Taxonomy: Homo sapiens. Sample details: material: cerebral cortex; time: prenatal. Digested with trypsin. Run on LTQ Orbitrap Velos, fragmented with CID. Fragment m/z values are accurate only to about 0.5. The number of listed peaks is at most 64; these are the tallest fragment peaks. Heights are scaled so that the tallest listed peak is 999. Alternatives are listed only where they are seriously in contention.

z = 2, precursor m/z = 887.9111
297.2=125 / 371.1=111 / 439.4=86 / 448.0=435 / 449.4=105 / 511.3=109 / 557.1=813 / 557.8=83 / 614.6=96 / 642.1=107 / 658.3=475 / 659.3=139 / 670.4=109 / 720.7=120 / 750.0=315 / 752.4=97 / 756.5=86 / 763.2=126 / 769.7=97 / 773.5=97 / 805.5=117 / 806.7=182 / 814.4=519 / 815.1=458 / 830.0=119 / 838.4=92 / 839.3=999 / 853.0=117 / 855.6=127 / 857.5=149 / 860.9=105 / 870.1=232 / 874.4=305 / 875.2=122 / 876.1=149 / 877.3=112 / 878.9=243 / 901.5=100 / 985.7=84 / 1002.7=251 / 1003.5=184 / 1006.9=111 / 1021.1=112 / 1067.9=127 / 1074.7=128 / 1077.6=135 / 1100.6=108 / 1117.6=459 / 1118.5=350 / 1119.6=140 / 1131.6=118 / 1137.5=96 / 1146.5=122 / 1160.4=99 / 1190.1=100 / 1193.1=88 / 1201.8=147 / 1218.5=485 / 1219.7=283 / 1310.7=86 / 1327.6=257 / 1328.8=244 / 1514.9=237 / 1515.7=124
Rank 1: FDGQPINETDTPAQLE
Confidence: confident, 99%
PTMs: none
Molecular formula: C76H115N19O30
Explained intensity: 42%
Cleavages seen: 6 of 15
Observed mass: 1773.808 Da
Residues whose order the peaks leave open: F1-Q4, P5-I6, N7-E8, D10-T11, P12-Q14, L15-E16
Marked peaks:
557.1,y5
1218.5,b11
658.3,y6 or b6
1117.6,y10
448.0,b4
1118.5,y10 isotope
874.4,y8
1219.7,b11 isotope
1327.6,y12
1328.8,y12 isotope
878.9,parent-H2O++
1514.9,b14
1515.7,b14 isotope
875.2,y8 isotope
371.1,y3-H2O
1100.6,y10-NH3 or b10-NH3
901.5,b8
773.5,y7
1310.7,y12-NH3